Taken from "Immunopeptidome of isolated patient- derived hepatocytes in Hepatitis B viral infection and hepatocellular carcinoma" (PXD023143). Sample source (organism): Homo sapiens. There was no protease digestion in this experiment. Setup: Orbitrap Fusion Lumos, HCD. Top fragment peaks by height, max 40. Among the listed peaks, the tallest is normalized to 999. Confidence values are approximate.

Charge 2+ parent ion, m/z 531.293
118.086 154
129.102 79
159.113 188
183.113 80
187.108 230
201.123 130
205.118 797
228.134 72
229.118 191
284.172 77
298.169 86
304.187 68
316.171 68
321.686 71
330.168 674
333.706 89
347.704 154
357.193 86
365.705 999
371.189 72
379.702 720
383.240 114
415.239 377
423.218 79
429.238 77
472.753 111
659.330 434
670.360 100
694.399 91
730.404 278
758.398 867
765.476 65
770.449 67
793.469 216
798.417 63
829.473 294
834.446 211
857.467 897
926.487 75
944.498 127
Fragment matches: 857.467 is b7, 758.398 is b6, 205.118 is y2, 379.702 is b6++, 330.168 is b5++, 659.330 is b5, 829.473 is a7, 730.404 is a6, 187.108 is y2-H2O, 793.469 is b7-CH4SO, 834.446 is y7, 118.086 is y1, 944.498 is b8, 472.753 is b8++, 694.399 is b6-CH4SO, 429.238 is b7++, 926.487 is b8-H2O, 371.189 is b6-NH3++, 228.134 is b2, 304.187 is y3, 770.449 is y7-CH4SO
Best candidate: VQRQM[Oxidation]VVSV
Estimated confidence: 0.99
Modified residues: oxidation on M5 | Elemental formula: C44H80N14O14S | Monoisotopic mass: 1060.5699 Da | Explained intensity: 68% | Bonds covered: 5 of 8 | Source protein: Cytoplasmic dynein 2 intermediate chain 1 (DYNC2I1, Q8WVS4) | Protein positions: 652-660 | Measured neutral mass: 1060.571 Da